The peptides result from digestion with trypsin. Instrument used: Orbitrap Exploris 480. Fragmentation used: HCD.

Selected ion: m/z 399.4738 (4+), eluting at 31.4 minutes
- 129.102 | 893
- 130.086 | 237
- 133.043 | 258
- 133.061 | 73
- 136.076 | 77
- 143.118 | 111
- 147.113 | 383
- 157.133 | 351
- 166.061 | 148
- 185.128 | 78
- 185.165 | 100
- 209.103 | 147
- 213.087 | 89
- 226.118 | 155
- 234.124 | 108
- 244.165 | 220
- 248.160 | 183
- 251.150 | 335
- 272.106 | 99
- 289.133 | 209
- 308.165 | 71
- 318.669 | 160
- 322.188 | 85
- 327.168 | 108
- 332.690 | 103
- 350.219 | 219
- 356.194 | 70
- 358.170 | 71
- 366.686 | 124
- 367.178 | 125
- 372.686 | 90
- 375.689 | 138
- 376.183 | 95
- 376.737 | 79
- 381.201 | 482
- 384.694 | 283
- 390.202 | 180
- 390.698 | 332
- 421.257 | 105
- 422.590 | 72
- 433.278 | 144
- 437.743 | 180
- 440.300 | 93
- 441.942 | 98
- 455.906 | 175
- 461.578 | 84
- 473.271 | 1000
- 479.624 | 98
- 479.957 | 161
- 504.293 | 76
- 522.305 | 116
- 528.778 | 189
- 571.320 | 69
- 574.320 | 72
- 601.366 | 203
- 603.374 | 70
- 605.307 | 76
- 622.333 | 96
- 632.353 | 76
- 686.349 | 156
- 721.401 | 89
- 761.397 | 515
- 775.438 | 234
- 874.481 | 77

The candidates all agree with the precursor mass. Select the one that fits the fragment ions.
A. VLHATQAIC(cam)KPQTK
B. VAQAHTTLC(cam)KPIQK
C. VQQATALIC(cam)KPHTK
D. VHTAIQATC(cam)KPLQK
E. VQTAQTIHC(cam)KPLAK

Answer A: VLHATQAIC(cam)KPQTK.

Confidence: 99%
Marked peaks: y1-H2O 129.102, y1-NH3 130.086, Imm-C(cam) 133.043, y1 147.113, a2 185.165, y2 248.160, internal LHA 322.188, internal PQT 327.168, b3 350.219, y6-NH3^2 372.686, y6^2 381.201, b4 421.257, y7^2 437.743, y12^3 461.578, y4 473.271, b5-H2O 504.293, b5 522.305, y9-NH3^2 528.778, y5 601.366, b6-H2O 632.353, b7 721.401, y6 761.397, y7 874.481